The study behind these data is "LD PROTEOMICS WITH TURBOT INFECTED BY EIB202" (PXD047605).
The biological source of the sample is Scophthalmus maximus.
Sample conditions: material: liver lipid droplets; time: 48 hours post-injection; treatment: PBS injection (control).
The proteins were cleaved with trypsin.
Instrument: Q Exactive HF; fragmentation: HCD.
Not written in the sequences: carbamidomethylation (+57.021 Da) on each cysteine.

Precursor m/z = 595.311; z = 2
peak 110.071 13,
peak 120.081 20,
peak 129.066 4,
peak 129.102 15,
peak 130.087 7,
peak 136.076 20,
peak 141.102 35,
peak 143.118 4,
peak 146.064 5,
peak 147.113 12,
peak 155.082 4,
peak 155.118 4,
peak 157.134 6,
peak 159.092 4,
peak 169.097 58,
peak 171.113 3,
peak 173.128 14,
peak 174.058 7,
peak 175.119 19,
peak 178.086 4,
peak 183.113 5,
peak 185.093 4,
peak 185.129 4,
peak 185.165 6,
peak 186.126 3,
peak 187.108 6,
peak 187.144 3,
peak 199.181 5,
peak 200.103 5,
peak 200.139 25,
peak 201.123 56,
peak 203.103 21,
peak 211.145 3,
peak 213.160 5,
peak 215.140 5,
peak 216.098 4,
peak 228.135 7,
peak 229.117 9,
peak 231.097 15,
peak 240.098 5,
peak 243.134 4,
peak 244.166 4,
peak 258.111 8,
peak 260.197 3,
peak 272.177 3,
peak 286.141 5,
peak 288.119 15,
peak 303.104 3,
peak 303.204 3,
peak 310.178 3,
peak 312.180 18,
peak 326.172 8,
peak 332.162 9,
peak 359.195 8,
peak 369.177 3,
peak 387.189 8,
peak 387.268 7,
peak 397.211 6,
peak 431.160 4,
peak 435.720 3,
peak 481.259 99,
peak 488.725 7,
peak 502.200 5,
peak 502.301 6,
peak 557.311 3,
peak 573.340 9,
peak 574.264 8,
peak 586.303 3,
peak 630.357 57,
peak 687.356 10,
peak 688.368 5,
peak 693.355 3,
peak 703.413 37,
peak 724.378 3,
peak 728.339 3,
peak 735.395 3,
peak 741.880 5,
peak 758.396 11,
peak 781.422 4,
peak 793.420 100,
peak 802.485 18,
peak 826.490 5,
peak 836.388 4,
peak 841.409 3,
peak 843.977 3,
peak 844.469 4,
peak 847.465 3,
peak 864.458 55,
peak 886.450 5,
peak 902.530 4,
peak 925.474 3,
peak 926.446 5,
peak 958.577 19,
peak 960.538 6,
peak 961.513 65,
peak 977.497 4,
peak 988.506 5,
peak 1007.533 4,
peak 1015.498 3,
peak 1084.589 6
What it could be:
1) DLPAYGADVLR (90%)
Chemical formula: C53H84N14O17; Monoisotopic mass: 1188.6139 Da; Intensity explained: 55%; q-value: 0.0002; Precursor neutral mass: 1188.607 Da; Order not shown by the fragments: D1-L2, V9-L10
Ions assigned: 175.119: y1; 387.268: y3; 502.301: y4; 573.340: y5; 630.357: y6; 793.420: y7; 864.458: y8; 961.513: y9; 481.259: y9²⁺; 229.117: b2; 326.172: b3; 397.211: b4; 1015.498: b10; 201.123: a2; 586.303: precursor-H2O²⁺; 129.066: internal GA; 141.102: internal PA-CO; 169.097: internal PA; 185.165: internal VL-CO; 211.145: internal LP; 213.160: internal VL; 286.141: internal ADV; 332.162: internal PAY; 136.076: Y immonium